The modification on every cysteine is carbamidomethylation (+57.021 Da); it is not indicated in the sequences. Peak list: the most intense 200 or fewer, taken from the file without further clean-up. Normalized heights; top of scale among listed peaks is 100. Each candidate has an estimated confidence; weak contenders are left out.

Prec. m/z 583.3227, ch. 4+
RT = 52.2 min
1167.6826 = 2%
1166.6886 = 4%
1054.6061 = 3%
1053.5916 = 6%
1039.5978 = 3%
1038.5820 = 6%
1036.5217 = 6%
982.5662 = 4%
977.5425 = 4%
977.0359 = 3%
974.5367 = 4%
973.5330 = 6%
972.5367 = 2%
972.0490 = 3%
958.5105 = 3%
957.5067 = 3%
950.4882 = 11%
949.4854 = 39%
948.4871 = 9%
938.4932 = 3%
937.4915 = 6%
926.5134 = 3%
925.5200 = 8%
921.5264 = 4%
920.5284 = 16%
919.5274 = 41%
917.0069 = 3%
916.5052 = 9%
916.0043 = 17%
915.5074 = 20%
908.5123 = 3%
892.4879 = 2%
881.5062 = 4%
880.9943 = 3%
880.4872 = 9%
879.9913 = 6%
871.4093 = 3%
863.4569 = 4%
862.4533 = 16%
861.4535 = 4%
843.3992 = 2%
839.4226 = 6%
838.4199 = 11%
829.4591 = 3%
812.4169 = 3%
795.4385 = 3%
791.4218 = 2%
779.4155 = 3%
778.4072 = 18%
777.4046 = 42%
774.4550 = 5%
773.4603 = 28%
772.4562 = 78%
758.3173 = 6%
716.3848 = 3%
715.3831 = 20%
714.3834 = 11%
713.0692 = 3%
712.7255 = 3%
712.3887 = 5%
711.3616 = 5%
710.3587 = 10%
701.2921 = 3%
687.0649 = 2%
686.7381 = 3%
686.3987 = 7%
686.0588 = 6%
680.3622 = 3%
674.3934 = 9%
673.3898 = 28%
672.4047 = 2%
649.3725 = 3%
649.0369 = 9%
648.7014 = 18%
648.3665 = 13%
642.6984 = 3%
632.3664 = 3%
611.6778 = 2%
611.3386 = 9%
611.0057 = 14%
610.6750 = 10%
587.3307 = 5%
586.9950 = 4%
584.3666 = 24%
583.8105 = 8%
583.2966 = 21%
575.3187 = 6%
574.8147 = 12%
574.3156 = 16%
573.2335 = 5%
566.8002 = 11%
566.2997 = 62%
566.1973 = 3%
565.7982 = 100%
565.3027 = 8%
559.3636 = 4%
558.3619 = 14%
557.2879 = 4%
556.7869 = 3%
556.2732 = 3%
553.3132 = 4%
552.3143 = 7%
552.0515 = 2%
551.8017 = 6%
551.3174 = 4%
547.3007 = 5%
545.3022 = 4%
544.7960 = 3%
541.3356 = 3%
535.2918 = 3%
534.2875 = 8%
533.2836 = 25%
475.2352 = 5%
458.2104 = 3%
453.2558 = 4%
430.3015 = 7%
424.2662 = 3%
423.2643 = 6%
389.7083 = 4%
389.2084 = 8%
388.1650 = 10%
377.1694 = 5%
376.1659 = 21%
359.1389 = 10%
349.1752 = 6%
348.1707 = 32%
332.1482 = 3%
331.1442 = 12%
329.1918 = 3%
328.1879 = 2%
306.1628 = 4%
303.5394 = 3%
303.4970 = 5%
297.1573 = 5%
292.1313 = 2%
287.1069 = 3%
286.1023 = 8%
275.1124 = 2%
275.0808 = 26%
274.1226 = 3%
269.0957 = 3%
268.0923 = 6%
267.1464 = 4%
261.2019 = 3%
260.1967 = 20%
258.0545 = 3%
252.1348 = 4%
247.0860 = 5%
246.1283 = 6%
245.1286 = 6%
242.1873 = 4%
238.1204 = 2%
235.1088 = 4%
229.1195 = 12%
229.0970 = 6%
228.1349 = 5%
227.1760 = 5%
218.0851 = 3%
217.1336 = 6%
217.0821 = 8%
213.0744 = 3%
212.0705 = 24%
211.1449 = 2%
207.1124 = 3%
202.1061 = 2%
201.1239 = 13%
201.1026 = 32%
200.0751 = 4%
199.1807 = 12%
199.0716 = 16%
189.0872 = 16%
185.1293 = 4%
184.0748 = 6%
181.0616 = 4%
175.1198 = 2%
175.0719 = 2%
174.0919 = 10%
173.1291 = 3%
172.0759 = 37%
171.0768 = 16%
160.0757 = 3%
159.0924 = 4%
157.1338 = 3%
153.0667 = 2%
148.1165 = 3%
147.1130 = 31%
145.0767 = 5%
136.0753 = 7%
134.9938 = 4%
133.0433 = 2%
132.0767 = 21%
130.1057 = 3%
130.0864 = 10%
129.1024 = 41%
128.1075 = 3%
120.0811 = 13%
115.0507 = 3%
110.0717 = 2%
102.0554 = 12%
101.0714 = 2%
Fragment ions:
- 175.1198: y1
- 533.2836: y5
- 267.1464: y5^2
- 680.3622: y6
- 777.4046: y7
- 389.2084: y7^2
- 453.2558: y8^2
- 574.3156: y10^2
- 829.4591: y15^2
- 879.9913: y16^2
- 586.9950: y16^3
- 915.5074: y17^2
- 610.6750: y17^3
- 972.0490: y18^2
- 648.3665: y18^3
- 686.0588: y19^3
- 275.0808: b2
- 388.1650: b3
- 565.7982: y10-NH3^2
- 258.0545: b2-NH3
- 247.0860: a2
- 102.0554: Imm-E
- 120.0811: Imm-F
- 133.0433: Imm-C(cam)
- 389.7083: y7^2 13C
- 534.2875: y5 13C
- 535.2918: y5 13C2
- 566.2997: y10-NH3^2 13C
- 566.8002: y10-NH3^2 13C2
- 574.8147: y10^2 13C
- 575.3187: y10^2 13C2
- 587.3307: y16^3 13C
- 611.0057: y17^3 13C
- 611.3386: y17^3 13C2
- 611.6778: y17^3 13C3
- 648.7014: y18^3 13C
- 649.0369: y18^3 13C2
- 649.3725: y18^3 13C3
- 686.3987: y19^3 13C
- 686.7381: y19^3 13C2
- 778.4072: y7 13C
- 779.4155: y7 13C2
- 880.4872: y16^2 13C
- 880.9943: y16^2 13C2
- 916.0043: y17^2 13C
- 916.5052: y17^2 13C2
- 917.0069: y17^2 13C3
Possible identities:
1) NCIIATGSRPIELKPFPFGGR (confidence 0.90)
Modifications: only the fixed ones
Molecular formula: C105H168N30O28S
Calculated monoisotopic mass: 2329.2365 Da
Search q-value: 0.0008
Observed mass: 2329.262 Da
Stretches of unproven order: N1-C2, G7-I11, E12-L13, P17-G20

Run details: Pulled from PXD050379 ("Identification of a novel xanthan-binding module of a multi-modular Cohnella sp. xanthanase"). Sample origin: Cohnella sp. Sample conditions: strain: 56 VKM B-36720; genome: JAZDQE000000000; material: culture supernatant (secretome); extract: in-gel tryptic digest. Enzymatic digestion was performed using trypsin. Note that the data were acquired on Q Exactive HF with HCD fragmentation.